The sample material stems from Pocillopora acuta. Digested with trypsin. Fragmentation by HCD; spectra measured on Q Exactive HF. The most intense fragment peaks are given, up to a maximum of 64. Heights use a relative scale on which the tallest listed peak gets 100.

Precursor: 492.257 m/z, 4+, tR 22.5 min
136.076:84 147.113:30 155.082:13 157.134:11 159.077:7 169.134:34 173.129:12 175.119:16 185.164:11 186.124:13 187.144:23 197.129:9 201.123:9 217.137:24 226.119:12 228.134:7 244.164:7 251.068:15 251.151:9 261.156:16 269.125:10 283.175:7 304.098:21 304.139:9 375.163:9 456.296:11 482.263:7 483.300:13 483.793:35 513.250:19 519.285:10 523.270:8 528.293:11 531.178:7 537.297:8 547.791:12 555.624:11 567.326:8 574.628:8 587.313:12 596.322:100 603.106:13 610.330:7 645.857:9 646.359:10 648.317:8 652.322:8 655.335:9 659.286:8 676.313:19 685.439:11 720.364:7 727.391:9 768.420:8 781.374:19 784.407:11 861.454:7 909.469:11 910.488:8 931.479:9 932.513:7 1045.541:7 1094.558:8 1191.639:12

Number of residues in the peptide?
Number of residues: 17.

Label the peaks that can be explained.
147.113 (y1 +K), 261.156 (y2 +N), 537.297 (y4 +LY), 652.322 (y5 +D), 781.374 (y6 +E), 909.469 (y7 +K), 519.285 (y8++ +K), 547.791 (y9++ +G), 1191.639 (y10 +P), 596.322 (y10++), 645.857 (y11++ +V), 727.391 (y12++ +Y), 784.407 (y13++ +N), 523.270 (y13+++), 555.624 (y14+++ +P), 861.454 (y15++ +G), 574.628 (y15+++), 513.250 (b5), 676.313 (b6 +Y), 587.313 (y10-H2O++), 659.286 (b6-NH3), 217.137 (a2), 648.317 (a6), 155.082 (int GP), 169.134 (int VP-CO), 186.124 (int GK), 197.129 (int VP), 269.125 (int GPN), 283.175 (int PGK), 375.163 (int PNY), 136.076 (Y immonium), 646.359 (y11++ 13C)

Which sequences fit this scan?
1) IMGPNYVPGKKEDLYNK | 0.99